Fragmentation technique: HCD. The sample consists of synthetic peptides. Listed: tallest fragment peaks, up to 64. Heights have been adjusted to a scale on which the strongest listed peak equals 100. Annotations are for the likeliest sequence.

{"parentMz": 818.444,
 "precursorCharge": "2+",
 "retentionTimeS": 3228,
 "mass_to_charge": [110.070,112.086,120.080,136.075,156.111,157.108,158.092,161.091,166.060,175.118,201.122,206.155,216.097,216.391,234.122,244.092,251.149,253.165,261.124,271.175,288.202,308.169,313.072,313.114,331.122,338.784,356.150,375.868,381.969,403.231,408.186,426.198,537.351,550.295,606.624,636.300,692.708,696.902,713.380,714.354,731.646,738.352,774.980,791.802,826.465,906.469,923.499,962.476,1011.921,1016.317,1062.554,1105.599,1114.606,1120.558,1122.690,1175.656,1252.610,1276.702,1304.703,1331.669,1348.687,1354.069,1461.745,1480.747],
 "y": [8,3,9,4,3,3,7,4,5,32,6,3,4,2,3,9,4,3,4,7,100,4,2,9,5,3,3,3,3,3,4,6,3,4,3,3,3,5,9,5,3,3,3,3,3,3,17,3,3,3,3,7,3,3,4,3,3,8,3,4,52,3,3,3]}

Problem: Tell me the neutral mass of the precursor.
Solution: 1634.873 Da = 2 × (m/z − 1.00728).

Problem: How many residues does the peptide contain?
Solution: The peptide is 13 residues long.

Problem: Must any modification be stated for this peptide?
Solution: No.

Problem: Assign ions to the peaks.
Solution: y1 at 175.118, y2 at 288.202, y3 at 403.231, y7 at 923.499, y11^2+ at 696.902, b2 at 244.092, b3 at 331.122, b6 at 713.380, b9 at 1120.558, b11 at 1348.687, b12 at 1461.745, y1-H2O at 157.108, y1-NH3 at 158.092, y2-NH3 at 271.175, y7-NH3 at 906.469, y8-NH3 at 1062.554, y9-NH3 at 1175.656, b3-H2O at 313.114, b4-H2O at 426.198, b11-NH3 at 1331.669, a2 at 216.097, internal SL at 201.122, internal PY at 261.124, internal PYFLD at 636.300, R-NH3 immonium at 112.086, F immonium at 120.080, Y immonium at 136.075

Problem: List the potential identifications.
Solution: NESLLRPYFLDLR
Assignment confidence: 0.99

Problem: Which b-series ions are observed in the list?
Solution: b2, b3, b6, b9, b11 and b12.

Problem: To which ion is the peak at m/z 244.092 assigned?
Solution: m/z 244.092 represents b2, namely the first 2 residues (NE), charge 1+.